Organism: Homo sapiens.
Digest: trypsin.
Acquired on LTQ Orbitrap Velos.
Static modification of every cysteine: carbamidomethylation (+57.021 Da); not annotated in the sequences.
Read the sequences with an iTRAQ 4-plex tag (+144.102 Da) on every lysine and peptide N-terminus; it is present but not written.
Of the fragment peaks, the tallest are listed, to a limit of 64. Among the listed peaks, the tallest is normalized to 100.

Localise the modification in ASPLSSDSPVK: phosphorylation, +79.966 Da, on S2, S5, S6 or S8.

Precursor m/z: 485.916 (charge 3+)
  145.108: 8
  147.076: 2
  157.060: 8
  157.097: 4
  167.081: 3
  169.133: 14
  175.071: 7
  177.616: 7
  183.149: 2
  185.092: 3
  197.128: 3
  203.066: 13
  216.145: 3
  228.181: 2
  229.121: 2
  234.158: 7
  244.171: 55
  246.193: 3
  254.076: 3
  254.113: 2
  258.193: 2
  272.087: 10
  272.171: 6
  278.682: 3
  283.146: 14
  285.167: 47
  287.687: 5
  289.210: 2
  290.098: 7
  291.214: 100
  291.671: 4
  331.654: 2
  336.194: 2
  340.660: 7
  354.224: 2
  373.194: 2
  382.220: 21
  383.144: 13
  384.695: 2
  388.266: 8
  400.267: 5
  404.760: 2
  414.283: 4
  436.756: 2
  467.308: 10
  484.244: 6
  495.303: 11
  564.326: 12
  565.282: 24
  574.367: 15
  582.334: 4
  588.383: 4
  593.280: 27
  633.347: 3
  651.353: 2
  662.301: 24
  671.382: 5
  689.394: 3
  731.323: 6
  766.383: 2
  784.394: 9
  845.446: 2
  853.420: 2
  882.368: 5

The site is S2, and the peptide is written AS(ph)PLSSDSPVK. The fragment evidence, b(2) at 383.144 and b(4) at 593.280, agrees with S2 but not with S5. The observation of b(2) at 383.144 and b(4) at 593.280 is consistent with S2 and inconsistent with S6. Ion evidence (b(2) at 383.144, y(4) at 574.367 and b(4) at 593.280) fits S2, not S8.

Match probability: 99%
Peak identities: 145.108 intact tag; 147.076 internal-SS-CO; 157.060 internal-SS-H2O; 157.097 internal-SP-CO; 167.081 internal-SP-H2O; 169.133 internal-PV-CO; 175.071 internal-SS; 185.092 internal-SP; 197.128 internal-PV; 203.066 internal-SD; 216.145 b(1); 244.171 y(3)++; 272.087 internal-SSD-H2O; 278.682 y(4)-H2O++; 285.167 b(2)-H3PO4; 287.687 y(4)++; 290.098 internal-SSD; 291.214 y(1); 336.194 y(5)-H2O++; 382.220 b(3)-H3PO4; 383.144 b(2); 495.303 b(4)-H3PO4; 565.282 a(4); 574.367 y(4); 582.334 b(5)-H3PO4; 593.280 b(4); 662.301 b(5)-H2O; 671.382 y(5)-H2O; 689.394 y(5); 784.394 b(7)-H3PO4; 845.446 y(7)-H2O; 882.368 b(7)